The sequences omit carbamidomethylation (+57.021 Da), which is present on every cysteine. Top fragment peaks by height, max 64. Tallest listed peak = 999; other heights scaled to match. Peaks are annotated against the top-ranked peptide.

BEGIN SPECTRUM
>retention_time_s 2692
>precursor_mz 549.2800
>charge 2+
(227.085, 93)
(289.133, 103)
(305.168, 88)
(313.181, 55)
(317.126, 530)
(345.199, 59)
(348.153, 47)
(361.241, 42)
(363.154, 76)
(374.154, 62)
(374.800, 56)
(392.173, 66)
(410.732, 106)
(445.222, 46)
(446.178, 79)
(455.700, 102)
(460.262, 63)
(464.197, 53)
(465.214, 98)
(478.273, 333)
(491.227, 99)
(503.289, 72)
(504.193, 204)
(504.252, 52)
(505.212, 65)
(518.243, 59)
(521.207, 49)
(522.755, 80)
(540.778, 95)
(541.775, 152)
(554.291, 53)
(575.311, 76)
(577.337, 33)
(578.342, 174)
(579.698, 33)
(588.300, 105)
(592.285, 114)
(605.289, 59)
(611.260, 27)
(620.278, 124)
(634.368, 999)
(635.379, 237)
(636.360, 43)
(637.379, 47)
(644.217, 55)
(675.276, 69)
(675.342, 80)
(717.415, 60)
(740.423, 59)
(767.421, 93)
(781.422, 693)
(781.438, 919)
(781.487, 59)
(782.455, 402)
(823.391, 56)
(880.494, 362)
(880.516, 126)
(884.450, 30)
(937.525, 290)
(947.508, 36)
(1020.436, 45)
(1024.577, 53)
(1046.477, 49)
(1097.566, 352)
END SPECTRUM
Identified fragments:
  478.273 y4
  577.337 y5
  634.368 y6
  781.438 y7
  880.494 y8
  937.525 y9
  317.126 b3
  464.197 b4
  521.207 b5
  620.278 b6
  460.262 y4-H2O
  446.178 b4-H2O
  289.133 a3
  592.285 a6
  540.778 p-NH3^2
ID: CGVFGVFGVR
P(correct): 0.99
Modified residues: only the fixed ones
Molecular formula: C50H76N14O12S
Calculated monoisotopic mass: 1096.5488 Da
Mass error: -3.0 ppm
Explained intensity: 46%
Backbone bonds with an ion: 6 of 9
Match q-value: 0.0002
From protein: Amidophosphoribosyltransferase (purF, A0A0H3C8U0)
Protein positions: 28-37
Species: Caulobacter vibrioides
Observed mass: 1096.545 Da
Residues the ladder does not order: F7-R10

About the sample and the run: The sample analysed here came from Caulobacter vibrioides NA1000. Conditions of this sample: strain: NA1000; medium: PYE. The proteins were cleaved with trypsin. MS instrument: timsTOF Pro.